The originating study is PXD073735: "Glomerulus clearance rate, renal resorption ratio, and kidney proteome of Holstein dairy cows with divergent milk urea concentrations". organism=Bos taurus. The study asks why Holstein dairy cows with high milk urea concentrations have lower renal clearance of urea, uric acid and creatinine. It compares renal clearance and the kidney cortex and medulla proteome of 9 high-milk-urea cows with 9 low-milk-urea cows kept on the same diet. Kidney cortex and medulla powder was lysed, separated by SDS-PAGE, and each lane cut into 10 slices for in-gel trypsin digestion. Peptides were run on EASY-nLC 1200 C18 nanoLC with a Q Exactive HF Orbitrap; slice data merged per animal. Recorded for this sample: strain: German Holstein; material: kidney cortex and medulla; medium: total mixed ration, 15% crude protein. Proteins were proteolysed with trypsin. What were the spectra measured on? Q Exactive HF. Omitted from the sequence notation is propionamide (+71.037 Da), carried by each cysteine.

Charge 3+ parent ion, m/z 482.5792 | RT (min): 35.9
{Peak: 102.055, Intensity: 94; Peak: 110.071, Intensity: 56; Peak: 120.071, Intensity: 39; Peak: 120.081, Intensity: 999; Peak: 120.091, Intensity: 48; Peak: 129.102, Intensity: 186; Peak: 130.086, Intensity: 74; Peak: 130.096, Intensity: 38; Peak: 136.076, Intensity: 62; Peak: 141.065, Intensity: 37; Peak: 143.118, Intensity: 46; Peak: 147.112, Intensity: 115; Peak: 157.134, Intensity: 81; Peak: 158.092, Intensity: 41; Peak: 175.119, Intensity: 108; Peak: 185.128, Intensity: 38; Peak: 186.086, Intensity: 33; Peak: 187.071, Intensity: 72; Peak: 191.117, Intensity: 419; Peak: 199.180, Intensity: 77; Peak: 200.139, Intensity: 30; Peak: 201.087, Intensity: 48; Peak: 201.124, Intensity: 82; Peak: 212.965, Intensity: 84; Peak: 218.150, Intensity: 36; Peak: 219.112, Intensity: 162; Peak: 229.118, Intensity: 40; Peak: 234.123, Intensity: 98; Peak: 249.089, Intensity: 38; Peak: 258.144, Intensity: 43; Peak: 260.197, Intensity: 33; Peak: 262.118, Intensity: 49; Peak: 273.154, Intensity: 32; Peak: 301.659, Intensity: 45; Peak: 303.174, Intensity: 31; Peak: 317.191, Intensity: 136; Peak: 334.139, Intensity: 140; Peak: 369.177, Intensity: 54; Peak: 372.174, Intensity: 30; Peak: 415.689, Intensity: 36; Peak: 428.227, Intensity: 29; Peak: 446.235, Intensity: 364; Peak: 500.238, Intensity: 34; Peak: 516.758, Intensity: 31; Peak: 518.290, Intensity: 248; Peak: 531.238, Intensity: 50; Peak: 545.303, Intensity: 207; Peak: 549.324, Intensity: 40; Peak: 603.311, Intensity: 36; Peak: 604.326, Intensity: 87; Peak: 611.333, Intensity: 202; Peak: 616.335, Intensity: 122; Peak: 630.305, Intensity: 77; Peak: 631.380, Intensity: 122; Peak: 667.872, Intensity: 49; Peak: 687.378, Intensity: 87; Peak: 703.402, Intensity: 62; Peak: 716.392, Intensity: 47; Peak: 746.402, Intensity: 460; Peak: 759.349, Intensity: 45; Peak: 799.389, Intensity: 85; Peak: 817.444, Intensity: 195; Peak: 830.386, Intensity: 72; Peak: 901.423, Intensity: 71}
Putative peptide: LSRGGGGCAAELQR
Est. probability: 0.90
Formula: C57H100N22O20S; Calculated monoisotopic mass: 1444.7205 Da; Bonds covered: 6 of 13; Stretches of unproven order: L1-S2, R3-C8, E11-L12
Ions assigned: immonium E = 102.055 | y1-NH3 = 158.092 | y1 = 175.119 | b2 = 201.124 | y4^2 = 273.154 | y2 = 303.174 | b9^2 = 415.689 | y4 = 545.303 | y5 = 616.335 | y6 = 687.378 | b8 = 759.349 | b9 = 830.386 | b10 = 901.423